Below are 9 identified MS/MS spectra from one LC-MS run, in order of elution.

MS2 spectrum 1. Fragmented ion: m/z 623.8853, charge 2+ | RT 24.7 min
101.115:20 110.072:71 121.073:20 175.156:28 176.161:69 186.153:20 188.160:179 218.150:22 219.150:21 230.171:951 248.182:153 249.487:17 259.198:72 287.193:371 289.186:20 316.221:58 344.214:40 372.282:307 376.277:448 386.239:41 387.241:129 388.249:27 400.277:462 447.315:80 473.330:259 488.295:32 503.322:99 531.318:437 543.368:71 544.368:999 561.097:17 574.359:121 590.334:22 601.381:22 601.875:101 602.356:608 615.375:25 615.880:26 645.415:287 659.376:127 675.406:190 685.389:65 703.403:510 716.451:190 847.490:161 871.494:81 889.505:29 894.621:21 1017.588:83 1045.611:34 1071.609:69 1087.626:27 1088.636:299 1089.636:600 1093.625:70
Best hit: (+229.16)-GLMATPAK(+229.16)
Estimated confidence: 0.99
Calculated mass: 1245.7521 Da; Share of listed intensity explained: 70%
Peaks accounted for:
230.171,cleaved tag
259.198,a1
287.193,b1
372.282,a2
376.277,y1
400.277,b2
447.315,y2
503.322,a3
531.318,b3
544.368,y3
574.359,a4
602.356,b4
615.375,precursor-NH3++
615.880,precursor-NH3++ iso1
645.415,y4
675.406,a5
685.389,b5-H2O
703.403,b5
716.451,y5
847.490,y6
871.494,b7

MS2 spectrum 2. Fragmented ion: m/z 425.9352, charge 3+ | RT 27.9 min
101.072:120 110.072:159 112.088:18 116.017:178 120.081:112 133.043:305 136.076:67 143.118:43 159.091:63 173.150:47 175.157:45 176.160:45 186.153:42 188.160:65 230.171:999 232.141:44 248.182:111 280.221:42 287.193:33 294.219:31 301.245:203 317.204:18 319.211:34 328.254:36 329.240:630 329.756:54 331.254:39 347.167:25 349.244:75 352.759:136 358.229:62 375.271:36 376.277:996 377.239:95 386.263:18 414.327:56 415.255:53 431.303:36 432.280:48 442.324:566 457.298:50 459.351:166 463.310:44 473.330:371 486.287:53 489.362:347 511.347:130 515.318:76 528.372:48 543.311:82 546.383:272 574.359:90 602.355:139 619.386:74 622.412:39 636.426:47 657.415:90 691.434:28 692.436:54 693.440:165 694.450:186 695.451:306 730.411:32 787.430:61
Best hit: (+229.16)-VLC(+57.02)QGLK(+229.16)
Estimated confidence: 0.99
Calculated mass: 1274.7786 Da; Share of listed intensity explained: 57%
Peaks accounted for:
101.072,imm Q
133.043,imm C(cam)
230.171,cleaved tag
301.245,a1
329.240,b1
376.277,y1
414.327,a2
442.324,b2
489.362,y2
528.372,y3-H2O
546.383,y3
574.359,a3
602.355,b3
657.415,y4-NH3
730.411,b4
787.430,b5

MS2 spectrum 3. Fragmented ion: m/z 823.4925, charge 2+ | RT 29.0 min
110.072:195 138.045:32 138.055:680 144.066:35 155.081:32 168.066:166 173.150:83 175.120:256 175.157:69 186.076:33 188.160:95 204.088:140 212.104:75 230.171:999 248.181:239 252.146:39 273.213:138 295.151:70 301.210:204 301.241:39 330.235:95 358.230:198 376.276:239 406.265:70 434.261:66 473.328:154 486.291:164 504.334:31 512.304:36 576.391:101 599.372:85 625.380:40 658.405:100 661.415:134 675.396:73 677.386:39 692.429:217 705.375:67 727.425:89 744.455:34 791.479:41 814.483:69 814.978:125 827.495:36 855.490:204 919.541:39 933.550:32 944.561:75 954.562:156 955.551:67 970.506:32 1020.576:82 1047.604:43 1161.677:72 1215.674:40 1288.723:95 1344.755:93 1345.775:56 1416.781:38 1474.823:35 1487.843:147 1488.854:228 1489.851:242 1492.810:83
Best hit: (+229.16)-QQLQQVPGLLHR
Estimated confidence: 0.99
Calculated mass: 1644.9627 Da; Share of listed intensity explained: 42%
Peaks accounted for:
110.072,imm H
175.120,y1
230.171,cleaved tag
295.151,y2-NH3
330.235,a1
358.230,b1
486.291,b2
599.372,b3
675.396,y6-NH3
692.429,y6
727.425,b4
791.479,y7
814.483,precursor-H2O++
814.978,precursor-NH3++
827.495,a5
855.490,b5
919.541,y8
954.562,b6
1047.604,y9
1288.723,y11

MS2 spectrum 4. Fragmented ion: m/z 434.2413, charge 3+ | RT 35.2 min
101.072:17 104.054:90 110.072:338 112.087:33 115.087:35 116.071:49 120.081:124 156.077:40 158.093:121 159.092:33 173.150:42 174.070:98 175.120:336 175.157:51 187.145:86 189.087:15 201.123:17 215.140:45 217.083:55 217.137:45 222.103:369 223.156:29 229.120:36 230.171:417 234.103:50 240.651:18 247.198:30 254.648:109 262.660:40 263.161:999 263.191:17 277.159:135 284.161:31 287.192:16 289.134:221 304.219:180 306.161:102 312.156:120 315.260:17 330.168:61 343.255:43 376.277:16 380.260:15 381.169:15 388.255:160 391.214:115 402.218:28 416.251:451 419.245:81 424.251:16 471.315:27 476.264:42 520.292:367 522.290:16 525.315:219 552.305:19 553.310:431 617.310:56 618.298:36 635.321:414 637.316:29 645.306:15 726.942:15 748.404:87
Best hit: (+229.16)-WHIDTIMR
Estimated confidence: 0.99
Calculated mass: 1299.6961 Da; Share of listed intensity explained: 64%
Peaks accounted for:
104.054,imm M
110.072,imm H
112.087,imm R-NH3
158.093,y1-NH3
159.092,imm W
175.120,y1
187.145,int. TI-CO
189.087,int. DT-CO
201.123,int. ID-CO
215.140,int. TI
217.083,int. DT
229.120,int. ID
230.171,cleaved tag
277.159,b2++
289.134,y2-NH3
306.161,y2
312.156,int. IDT-H2O
330.168,int. IDT
388.255,a1
391.214,b4++
402.218,y3-NH3
416.251,b1
419.245,y3
520.292,y4
525.315,a2
553.310,b2
617.310,y5-H2O
618.298,y5-NH3
635.321,y5
748.404,y6

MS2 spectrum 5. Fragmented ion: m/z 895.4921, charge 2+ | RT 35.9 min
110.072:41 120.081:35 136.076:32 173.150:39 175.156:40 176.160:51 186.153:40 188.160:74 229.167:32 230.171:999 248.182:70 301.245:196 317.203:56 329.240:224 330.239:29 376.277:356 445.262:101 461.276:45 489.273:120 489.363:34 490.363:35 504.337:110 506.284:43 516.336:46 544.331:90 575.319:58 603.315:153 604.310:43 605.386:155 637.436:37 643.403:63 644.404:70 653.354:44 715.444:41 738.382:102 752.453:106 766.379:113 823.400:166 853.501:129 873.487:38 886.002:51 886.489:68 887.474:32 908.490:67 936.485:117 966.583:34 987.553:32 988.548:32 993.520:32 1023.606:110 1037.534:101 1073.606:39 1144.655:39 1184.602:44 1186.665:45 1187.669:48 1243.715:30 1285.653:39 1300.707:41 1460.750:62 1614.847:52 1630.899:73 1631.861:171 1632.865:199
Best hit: (+229.16)-VC(+57.02)NYGLTFTQK(+229.16) isolated at M+1
Estimated confidence: 0.90
Calculated mass: 1787.9646 Da; Share of listed intensity explained: 65%
Peaks accounted for:
120.081,imm F
136.076,imm Y
230.171,cleaved tag
301.245,a1
329.240,b1
376.277,y1
461.276,a2
489.273,b2
504.337,y2
575.319,a3
603.315,b3
605.386,y3
738.382,a4
752.453,y4
766.379,b4
823.400,b5
853.501,y5
908.490,a6
936.485,b6
966.583,y6
1023.606,y7
1037.534,b7
1184.602,b8
1186.665,y8
1187.669,y8 iso1
1285.653,b9
1300.707,y9
1460.750,y10

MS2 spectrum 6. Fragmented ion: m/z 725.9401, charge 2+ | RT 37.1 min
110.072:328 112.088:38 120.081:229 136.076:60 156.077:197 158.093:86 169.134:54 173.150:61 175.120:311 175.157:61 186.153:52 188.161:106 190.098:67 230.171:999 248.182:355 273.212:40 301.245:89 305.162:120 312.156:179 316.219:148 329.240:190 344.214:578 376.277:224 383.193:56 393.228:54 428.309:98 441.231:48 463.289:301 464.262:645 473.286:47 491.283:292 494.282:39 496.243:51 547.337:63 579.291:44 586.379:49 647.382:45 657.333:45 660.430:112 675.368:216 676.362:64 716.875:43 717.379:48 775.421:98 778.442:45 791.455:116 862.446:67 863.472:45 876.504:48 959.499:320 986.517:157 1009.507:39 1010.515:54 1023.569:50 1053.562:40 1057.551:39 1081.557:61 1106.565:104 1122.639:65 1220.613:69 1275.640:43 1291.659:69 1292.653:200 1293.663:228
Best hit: (+229.16)-VVFTDLGNK(+229.16)
Estimated confidence: 0.90
Calculated mass: 1449.8597 Da; Share of listed intensity explained: 26%
Peaks accounted for:
120.081,imm F
230.171,cleaved tag
301.245,a1
329.240,b1
376.277,y1
428.309,b2
547.337,y3
660.430,y4
791.455,b5
876.504,y6
1023.569,y7
1122.639,y8
Another precursor seems to contribute: (+229.16)-NFPSPVDAAFR, 2+, precursor 725.39. Ions: y1 175.120, y3 393.228, y4 464.262, b2 491.283, y5 579.291, b4 675.368, y8 862.446, y9 959.499, b7 986.517, b8 1057.551, y10 1106.565

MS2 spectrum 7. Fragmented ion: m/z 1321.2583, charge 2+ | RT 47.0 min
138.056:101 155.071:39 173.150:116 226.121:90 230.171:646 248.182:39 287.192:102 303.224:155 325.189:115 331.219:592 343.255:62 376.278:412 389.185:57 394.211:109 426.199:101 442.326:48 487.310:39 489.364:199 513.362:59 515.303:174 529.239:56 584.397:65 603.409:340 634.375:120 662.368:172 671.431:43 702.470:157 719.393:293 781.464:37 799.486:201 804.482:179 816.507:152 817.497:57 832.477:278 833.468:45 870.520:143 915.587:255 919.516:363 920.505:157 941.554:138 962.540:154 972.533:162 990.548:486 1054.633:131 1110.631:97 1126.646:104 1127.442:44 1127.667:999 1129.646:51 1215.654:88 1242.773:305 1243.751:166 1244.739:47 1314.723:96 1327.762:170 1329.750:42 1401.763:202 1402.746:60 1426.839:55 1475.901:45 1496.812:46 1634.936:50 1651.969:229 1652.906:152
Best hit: (+229.16)-TPSFGISAPQVSIPDVNVNLK(+229.16)
Estimated confidence: 0.99
Calculated mass: 2640.4892 Da; Share of listed intensity explained: 74%
Peaks accounted for:
226.121,int. PQ
230.171,cleaved tag
303.224,a1
325.189,int. PQV
331.219,b1
376.278,y1
389.185,int. PSFG
426.199,int. PDVN
487.310,a3
489.364,y2
515.303,b3
603.409,y3
634.375,a4
662.368,b4
702.470,y4
719.393,b5
799.486,y5-NH3
804.482,a6
816.507,y5
832.477,b6
915.587,y6
919.516,b7
972.533,b8-H2O
990.548,b8
1110.631,y8-NH3
1127.667,y8
1215.654,b10
1314.723,b11
1327.762,y10
1401.763,b12
1426.839,y11
1496.812,b13-H2O
1634.936,y13-NH3
1651.969,y13

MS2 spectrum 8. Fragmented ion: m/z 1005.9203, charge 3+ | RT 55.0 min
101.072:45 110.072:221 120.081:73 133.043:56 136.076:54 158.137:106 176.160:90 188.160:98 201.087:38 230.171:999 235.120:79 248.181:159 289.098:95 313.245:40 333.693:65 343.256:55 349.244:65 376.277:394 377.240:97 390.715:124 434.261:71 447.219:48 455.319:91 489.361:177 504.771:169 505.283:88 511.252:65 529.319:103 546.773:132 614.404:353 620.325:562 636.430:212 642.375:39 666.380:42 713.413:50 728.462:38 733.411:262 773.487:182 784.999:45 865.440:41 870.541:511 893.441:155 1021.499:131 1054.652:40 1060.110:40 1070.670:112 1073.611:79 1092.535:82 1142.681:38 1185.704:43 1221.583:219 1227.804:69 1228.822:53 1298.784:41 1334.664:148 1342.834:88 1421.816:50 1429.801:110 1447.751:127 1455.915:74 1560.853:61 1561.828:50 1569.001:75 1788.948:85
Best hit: (+229.16)-FGADIC(+57.02)QAELIIIDK(+229.16)PHFIK(+229.16)
Estimated confidence: 0.99
Calculated mass: 3014.7236 Da; Share of listed intensity explained: 73%
Peaks accounted for:
101.072,imm Q
110.072,imm H
120.081,imm F
133.043,imm C(cam)
201.087,int. AE
230.171,cleaved tag
235.120,int. PH
289.098,int. C(+57.02)Q
349.244,a1
376.277,y1
377.240,b1
434.261,b2
455.319,int. K(+229.16)P
489.361,y2
614.404,y6++
620.325,b4
636.430,y3
728.462,y8++
733.411,b5
773.487,y4
784.999,y9++
870.541,y5
893.441,b6
1021.499,b7
1073.611,b15++
1092.535,b8
1221.583,b9
1227.804,y6
1334.664,b10
1342.834,y7
1447.751,b11
1455.915,y8
1569.001,y9
1788.948,b14

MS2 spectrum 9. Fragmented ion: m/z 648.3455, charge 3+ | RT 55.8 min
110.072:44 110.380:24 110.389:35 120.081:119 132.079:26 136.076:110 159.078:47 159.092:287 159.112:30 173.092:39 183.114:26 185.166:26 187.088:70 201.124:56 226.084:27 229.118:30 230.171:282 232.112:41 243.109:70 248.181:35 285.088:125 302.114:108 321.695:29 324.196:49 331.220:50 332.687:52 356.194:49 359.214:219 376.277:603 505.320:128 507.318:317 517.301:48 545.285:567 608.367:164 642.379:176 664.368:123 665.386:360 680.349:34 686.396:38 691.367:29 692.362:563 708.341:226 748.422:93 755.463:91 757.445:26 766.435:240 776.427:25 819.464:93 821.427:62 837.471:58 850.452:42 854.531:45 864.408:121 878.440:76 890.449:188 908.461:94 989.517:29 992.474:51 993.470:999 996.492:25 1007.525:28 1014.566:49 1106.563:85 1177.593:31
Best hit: (+229.16)-EWFWDLATGTMK(+229.16)
Estimated confidence: 0.99
Calculated mass: 1942.0065 Da; Share of listed intensity explained: 65%
Peaks accounted for:
120.081,imm F
159.078,int. TG
159.092,imm W
173.092,int. AT
201.124,int. DL-CO
229.118,int. DL
230.171,cleaved tag
302.114,int. WD
324.196,y4-H2O++
331.220,a1
359.214,b1
376.277,y1
507.318,y2
517.301,a2
608.367,y3
664.368,a3
665.386,y4
692.362,b3
748.422,y5-H2O
766.435,y5
819.464,y6-H2O
837.471,y6
850.452,a4
878.440,b4
993.470,b5
1106.563,b6
1177.593,b7

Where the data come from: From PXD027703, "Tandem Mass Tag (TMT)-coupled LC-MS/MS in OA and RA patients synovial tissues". The sample is from Homo sapiens. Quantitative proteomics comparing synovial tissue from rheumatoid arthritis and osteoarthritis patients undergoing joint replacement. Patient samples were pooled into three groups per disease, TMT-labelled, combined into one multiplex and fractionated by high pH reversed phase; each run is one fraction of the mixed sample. Sample details: run type: fraction series; material: synovial tissue; mixed groups: rheumatoid arthritis pools and osteoarthritis pools; extract: high pH reversed-phase peptide fraction. Proteins were digested with trypsin. The spectra come from Q Exactive, and fragmentation was by HCD.